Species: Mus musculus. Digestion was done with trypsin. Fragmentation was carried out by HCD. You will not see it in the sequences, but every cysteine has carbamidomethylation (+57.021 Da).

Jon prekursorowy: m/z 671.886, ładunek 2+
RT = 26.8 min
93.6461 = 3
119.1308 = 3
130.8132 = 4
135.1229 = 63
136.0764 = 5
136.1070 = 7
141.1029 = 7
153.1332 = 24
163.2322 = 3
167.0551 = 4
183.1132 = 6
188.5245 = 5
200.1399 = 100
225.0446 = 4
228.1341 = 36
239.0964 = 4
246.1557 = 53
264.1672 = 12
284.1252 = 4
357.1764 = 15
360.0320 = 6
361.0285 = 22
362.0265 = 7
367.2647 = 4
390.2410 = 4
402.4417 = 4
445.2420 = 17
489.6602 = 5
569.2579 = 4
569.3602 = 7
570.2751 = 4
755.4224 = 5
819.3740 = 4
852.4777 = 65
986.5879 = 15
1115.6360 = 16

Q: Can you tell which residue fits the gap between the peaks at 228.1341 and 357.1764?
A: That is a gap of 129.0423, so it matches glutamate (E) (residue mass 129.0426).

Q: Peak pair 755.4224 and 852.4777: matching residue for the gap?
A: A residue mass of 97.0528, that of proline (P), matches the observed gap of 97.0553.

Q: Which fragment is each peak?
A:
mz,ion
153.13,y1 +K(+6)
367.26,y3 +TL
569.36,y5 +TT
755.42,y7 +GE
852.48,y8 +P
986.59,y9 +K(+6)
1115.64,y10 +E
228.13,b2 +NI
357.18,b3 +E
135.12,y1-18
136.11,y1-17
200.14,a2
246.16,int. EK(+6)-18
264.17,int. EK(+6)
284.13,int. PGE

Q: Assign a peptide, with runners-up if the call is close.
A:
  NIEK(+6)PGETTTLK(+6) - 0.99

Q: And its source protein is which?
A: Carbonic anhydrase 6 (Ca6, P18761), residues 185 to 196; the same sequence is also encoded elsewhere (other genes: 1).

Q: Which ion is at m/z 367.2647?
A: m/z 367.2647 = y3; the last 3 residues (TLK), charge 1+.

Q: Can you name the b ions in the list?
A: b2 and b3.

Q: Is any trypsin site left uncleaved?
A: Zero.